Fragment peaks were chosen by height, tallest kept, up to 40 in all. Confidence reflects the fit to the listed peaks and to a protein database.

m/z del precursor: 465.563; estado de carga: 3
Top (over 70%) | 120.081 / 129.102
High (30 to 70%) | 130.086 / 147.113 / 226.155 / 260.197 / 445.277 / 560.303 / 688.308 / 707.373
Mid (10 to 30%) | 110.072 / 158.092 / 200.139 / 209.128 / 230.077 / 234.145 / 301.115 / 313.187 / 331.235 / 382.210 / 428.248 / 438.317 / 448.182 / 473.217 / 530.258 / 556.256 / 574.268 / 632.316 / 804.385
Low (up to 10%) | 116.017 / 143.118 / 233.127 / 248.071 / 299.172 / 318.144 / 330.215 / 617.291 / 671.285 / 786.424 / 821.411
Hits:
- KPSC(+57.02)TNFDNAIK (0.99)
Mods: carbamidomethylation on C4; Intensity explained: 81%; Precursor neutral mass: 1393.667 Da; Order taken from the database: K1-P2
Interpreted peaks:
| m/z | ion |
|---|---|
| 120.081 | F immonium |
| 129.102 | y1-H2O |
| 130.086 | y1-NH3 |
| 147.113 | y1 |
| 209.128 | b2-NH3 |
| 226.155 | b2 |
| 230.077 | internal-DN |
| 248.071 | internal-SC(+57.02) |
| 260.197 | y2 |
| 299.172 | internal-NAI |
| 301.115 | internal-DNA |
| 313.187 | b3 |
| 331.235 | y3 |
| 428.248 | y4-NH3 |
| 445.277 | y4 |
| 448.182 | internal-FDNA |
| 473.217 | b4 |
| 556.256 | b5-H2O |
| 560.303 | y5 |
| 574.268 | b5 |
| 671.285 | b6-NH3 |
| 688.308 | b6 |
| 707.373 | y6 |
| 804.385 | y7-NH3 |
| 821.411 | y7 |

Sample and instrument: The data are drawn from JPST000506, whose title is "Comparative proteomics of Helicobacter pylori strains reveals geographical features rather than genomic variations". Experimental condition: organism: Helicobacter pylori. enzyme=trypsin.